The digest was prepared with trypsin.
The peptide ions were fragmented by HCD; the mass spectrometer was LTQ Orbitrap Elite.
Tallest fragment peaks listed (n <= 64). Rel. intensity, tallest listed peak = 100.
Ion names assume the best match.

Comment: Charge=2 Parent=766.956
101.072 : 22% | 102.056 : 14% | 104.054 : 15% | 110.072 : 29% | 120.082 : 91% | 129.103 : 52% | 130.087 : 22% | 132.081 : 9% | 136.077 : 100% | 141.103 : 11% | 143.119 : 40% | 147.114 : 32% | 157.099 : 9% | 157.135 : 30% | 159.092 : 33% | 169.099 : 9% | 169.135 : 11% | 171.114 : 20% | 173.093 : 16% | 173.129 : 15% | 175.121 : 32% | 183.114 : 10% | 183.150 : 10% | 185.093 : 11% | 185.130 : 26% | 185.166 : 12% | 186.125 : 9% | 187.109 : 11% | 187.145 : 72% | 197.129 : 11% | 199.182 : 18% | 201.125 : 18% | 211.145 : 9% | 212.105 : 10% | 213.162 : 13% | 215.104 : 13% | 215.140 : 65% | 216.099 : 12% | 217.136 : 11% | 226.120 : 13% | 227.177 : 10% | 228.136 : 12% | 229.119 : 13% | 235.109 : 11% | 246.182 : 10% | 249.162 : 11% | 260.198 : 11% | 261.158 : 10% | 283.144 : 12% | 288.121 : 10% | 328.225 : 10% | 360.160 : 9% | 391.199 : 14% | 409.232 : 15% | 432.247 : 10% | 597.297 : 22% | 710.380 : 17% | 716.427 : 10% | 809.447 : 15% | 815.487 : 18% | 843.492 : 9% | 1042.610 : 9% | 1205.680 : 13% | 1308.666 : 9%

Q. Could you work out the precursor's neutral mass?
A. The expression (m/z − 1.00728) × 2 evaluates to 1531.897 Da.

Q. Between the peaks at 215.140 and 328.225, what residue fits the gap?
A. Here the gap is 113.085, a match for leucine or isoleucine (L/I) with its residue mass of 113.084.

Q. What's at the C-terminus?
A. Lysine (K)

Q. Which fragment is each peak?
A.
- 136.077: imm Y
- 187.145: a2
- 215.140: b2
- 129.103: y1-H2O
- 147.114: y1
- 130.087: y1-NH3
- 815.487: y7
- 391.199: internal LYN
- 102.056: imm E
- 1205.680: y10
- 197.129: b2-H2O
- 260.198: y2
- 328.225: b3
- 716.427: y6
- 1042.610: y9

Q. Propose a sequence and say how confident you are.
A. TLLYNLVIEDVLK (confidence 99%)

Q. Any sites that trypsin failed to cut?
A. None.

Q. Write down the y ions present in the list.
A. y1, y2, y6, y7, y9 and y10.